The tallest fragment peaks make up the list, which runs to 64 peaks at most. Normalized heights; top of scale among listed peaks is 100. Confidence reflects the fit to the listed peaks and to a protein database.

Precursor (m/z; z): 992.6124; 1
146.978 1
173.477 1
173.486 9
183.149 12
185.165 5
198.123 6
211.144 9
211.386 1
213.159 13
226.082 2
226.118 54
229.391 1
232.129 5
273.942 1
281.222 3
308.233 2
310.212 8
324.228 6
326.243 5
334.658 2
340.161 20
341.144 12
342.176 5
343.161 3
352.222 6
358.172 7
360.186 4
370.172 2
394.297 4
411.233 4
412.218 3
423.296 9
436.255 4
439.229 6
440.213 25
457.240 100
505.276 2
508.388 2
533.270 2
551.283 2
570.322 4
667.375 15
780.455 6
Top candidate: VILPLPQNV
Match confidence: very strong
PTMs: none
Calculated mass: 991.6066 Da
Precursor error: -1.5 ppm
Intensity explained: 80%
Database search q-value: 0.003
Protein: Translation initiation factor eIF2 assembly protein (CDC123, O75794)
Location: 26-34
Species: Homo sapiens
Observed mass: 991.605 Da
Order not shown by the fragments: V1-I2, N8-V9
Annotated peaks: {"y4": 457.240, "PQ internal": 226.118, "y4-NH3": 440.213, "PQN internal": 340.161, "y6": 667.375, "b2": 213.159, "LP-CO internal": 183.149, "b4": 423.296, "LP internal": 211.144, "y4-H2O": 439.229, "y7": 780.455, "ILP internal": 324.228, "PQ-CO internal": 198.123, "b3": 326.243, "a2": 185.165, "y2": 232.129, "y3-H2O": 342.176, "y3": 360.186, "y5": 570.322, "PLPQ internal": 436.255}

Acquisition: Sample: Homo sapiens. Recorded for this sample: run type: fraction series; strain: SK-N-MC expressing HLA-A*02:01; material: cells; health: Ewing sarcoma; treatment: untreated; extract: HLA class I peptides (bb7.2 immunoprecipitation); fraction: 5. Protease treatment was omitted before the peptides were measured. Data were collected on Orbitrap Fusion.